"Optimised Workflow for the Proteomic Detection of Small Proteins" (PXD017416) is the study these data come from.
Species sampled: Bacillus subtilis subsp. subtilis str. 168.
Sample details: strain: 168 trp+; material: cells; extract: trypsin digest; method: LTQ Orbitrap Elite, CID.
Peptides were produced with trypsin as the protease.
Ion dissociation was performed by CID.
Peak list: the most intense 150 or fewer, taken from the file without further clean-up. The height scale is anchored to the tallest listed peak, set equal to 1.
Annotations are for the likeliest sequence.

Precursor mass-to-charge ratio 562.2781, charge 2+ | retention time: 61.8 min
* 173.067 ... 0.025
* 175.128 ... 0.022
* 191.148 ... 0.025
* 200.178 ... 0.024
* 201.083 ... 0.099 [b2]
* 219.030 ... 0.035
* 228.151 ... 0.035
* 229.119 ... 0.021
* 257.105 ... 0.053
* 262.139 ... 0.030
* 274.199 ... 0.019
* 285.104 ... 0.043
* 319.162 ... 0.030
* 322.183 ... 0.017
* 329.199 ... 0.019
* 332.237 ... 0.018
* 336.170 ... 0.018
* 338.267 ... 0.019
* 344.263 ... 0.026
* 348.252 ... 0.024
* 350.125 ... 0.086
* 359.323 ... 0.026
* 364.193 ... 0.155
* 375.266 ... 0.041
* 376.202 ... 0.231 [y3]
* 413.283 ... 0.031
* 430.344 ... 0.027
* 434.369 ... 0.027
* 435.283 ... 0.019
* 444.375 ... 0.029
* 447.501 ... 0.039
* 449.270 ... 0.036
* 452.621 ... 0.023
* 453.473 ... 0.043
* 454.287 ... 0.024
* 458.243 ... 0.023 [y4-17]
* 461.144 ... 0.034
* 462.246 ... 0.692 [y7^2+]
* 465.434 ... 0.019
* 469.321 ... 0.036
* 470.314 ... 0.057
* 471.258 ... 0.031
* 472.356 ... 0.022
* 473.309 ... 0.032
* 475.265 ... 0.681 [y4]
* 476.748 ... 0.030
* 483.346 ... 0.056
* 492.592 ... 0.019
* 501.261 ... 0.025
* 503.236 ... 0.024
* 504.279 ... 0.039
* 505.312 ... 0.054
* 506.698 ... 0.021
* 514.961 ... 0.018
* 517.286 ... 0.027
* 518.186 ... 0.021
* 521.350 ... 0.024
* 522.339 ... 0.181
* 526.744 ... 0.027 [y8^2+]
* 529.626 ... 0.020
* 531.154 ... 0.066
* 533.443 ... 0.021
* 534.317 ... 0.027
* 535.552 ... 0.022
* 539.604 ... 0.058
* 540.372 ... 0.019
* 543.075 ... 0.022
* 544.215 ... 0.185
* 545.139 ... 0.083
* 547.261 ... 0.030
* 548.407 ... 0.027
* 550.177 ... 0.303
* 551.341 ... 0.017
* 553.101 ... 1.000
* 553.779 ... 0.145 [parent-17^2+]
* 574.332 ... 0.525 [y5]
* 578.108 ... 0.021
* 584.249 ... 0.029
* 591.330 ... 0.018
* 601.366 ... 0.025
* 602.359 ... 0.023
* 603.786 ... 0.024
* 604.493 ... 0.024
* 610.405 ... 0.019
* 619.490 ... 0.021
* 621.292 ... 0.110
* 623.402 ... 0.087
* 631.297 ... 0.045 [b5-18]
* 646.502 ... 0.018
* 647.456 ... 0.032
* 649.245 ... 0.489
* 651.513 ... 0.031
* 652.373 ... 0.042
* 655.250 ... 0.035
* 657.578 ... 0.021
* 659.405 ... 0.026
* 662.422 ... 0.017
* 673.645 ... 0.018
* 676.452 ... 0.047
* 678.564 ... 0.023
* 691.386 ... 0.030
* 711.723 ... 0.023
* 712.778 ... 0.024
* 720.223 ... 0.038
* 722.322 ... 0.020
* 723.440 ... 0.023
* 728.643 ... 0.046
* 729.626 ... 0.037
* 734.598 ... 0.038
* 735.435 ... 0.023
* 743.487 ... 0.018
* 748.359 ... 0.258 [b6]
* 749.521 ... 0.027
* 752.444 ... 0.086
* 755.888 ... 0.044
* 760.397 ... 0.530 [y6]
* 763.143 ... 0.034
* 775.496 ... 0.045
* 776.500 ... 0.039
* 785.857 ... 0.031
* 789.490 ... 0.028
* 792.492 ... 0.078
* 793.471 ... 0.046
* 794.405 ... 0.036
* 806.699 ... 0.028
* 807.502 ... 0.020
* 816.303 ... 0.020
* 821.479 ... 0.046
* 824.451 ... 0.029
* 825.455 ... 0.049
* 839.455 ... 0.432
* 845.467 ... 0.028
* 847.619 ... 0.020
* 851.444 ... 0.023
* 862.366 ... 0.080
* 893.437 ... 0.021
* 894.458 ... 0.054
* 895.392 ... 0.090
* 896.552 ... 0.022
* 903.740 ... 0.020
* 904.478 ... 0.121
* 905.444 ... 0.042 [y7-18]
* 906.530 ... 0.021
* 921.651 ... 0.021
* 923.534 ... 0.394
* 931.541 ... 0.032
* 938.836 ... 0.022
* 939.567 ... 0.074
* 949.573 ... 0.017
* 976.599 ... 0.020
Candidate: AEYWVVNSR (confidence 0.99)
PTMs: none | Formula: C51H74N14O15 | Theoretical neutral mass: 1122.5458 Da | Error: -3.7 ppm | Explained intensity: 31% | Bond coverage: 6 of 8 | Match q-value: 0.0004 | Organism: Bacillus subtilis | Measured neutral mass: 1122.542 Da